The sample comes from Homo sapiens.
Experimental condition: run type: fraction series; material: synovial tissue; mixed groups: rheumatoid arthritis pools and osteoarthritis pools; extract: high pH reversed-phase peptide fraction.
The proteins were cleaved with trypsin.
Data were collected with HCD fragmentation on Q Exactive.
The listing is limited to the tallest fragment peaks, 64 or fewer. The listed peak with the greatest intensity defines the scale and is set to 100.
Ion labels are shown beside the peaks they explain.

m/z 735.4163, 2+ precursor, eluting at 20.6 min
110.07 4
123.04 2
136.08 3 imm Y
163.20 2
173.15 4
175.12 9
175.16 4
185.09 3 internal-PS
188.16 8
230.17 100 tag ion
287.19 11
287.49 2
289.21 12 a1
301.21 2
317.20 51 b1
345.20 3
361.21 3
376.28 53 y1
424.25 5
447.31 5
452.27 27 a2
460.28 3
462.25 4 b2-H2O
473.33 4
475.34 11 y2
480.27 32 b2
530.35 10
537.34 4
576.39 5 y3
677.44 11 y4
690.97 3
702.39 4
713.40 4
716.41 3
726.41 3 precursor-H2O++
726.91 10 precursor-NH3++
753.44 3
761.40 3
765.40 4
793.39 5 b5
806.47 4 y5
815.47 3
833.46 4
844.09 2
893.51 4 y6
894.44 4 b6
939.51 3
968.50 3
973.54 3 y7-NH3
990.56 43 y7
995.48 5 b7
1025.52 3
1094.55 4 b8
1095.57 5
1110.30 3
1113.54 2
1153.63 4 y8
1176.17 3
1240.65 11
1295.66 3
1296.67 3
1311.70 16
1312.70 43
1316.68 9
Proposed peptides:
  (+229.16)-SYPSETTVK(+229.16) - 0.99
PTMs: a TMT 6/10/11-plex tag on the N-terminus and a TMT 6/10/11-plex tag on K9; Calculated monoisotopic mass: 1468.8179 Da; Precursor error: +0.1 ppm; Share of listed intensity explained: 64%; Cleavages seen: 8 of 8; Order taken from the database: none